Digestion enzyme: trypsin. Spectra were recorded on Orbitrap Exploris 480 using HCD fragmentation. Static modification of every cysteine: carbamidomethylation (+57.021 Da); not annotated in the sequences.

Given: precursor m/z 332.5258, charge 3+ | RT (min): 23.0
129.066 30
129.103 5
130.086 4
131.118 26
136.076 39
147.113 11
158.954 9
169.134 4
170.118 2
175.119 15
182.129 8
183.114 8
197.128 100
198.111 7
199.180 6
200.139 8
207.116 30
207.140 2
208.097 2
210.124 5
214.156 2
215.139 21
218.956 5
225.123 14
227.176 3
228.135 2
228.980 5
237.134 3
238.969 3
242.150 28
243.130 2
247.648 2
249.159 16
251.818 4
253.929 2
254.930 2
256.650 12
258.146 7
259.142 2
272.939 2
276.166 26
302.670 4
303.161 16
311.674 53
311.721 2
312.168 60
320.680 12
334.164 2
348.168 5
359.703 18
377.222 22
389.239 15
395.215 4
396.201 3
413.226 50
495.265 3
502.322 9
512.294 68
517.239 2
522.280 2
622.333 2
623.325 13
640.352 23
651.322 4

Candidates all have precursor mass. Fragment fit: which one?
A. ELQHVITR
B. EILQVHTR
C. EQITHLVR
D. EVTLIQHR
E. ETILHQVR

(B)

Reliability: 0.99
Identified fragments:
m/z 175.119: y(1)
m/z 198.111: y(3)-H2O 2+
m/z 199.180: int. IL-CO
m/z 200.139: int. QV-CO
m/z 207.116: y(3) 2+
m/z 214.156: int. LQ-CO
m/z 215.139: a(2)
m/z 225.123: b(2)-H2O
m/z 227.176: int. IL
m/z 228.135: int. QV
m/z 237.134: int. VH
m/z 242.150: int. LQ
m/z 247.648: y(4)-H2O 2+
m/z 251.818: y(6) 3+
m/z 256.650: y(4) 2+
m/z 259.142: y(2)-NH3
m/z 276.166: y(2)
m/z 311.674: y(5)-H2O 2+
m/z 312.168: y(5)-NH3 2+
m/z 320.680: y(5) 2+
m/z 377.222: y(6) 2+
m/z 395.215: y(3)-H2O
m/z 396.201: y(3)-NH3
m/z 413.226: y(3)
m/z 495.265: y(4)-NH3
m/z 512.294: y(4)
m/z 623.325: y(5)-NH3
m/z 640.352: y(5)